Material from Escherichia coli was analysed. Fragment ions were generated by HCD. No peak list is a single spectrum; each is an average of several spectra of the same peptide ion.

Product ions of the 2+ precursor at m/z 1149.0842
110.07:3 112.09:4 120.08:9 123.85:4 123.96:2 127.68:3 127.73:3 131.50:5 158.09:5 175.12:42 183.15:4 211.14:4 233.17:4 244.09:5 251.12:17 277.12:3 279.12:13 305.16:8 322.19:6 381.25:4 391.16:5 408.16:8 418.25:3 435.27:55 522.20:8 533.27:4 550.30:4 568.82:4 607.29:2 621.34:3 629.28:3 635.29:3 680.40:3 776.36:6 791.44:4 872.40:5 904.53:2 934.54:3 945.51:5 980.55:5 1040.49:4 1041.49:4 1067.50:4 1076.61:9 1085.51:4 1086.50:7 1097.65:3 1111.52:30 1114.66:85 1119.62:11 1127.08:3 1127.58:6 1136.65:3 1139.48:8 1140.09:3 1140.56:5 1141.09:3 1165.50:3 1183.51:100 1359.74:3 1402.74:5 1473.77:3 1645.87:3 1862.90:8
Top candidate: MFENITAAPADPILGLADLFR with a sodium ion in place of a proton (+21.982 Da) (unlocalised) (0.99)
From protein: Aspartate aminotransferase (aspC, P00509) | Residues: 1-21 | Taxon: Escherichia coli
Fragment assignments:
110.07 3 ?
112.09 4 Imm-R-NH3
120.08 9 Imm-F
123.85 4 ?
123.96 2 ?
127.68 3 ?
127.73 3 ?
131.50 5 ?
158.09 5 y1-NH3
175.12 42 y1
183.15 4 int. PI-CO
211.14 4 int. PI
233.17 4 ?
244.09 5 int. EN
251.12 17 a2
277.12 3 int. FE
279.12 13 b2
305.16 8 y2-NH3
322.19 6 y2
381.25 4 int. PILG
391.16 5 int. FEN
408.16 8 b3
418.25 3 y3-NH3
435.27 55 y3
522.20 8 b4
533.27 4 y4-NH3
550.30 4 y4
568.82 4 ?
607.29 2 a5
621.34 3 y5
629.28 3 ?
635.29 3 b5
680.40 3 ?
776.36 6 ?
791.44 4 y7
872.40 5 ?
904.53 2 y8
934.54 3 ?
945.51 5 y18++
980.55 5 ?
1040.49 4 ?
1041.49 4 ?
1067.50 4 ?
1076.61 9 ?
1085.51 4 ?
1086.50 7 ?
1097.65 3 ?
1111.52 30 ?
1114.66 85 y10
1119.62 11 ?
1127.08 3 ?
1127.58 6 ?
1136.65 3 ?
1139.48 8 ?
1140.09 3 precursor-H2O++
1140.56 5 ?
1141.09 3 ?
1165.50 3 b11-H2O
1183.51 100 b11
1359.74 3 ?
1402.74 5 y13-NH3
1473.77 3 y14-NH3
1645.87 3 y16-NH3
1862.90 8 b18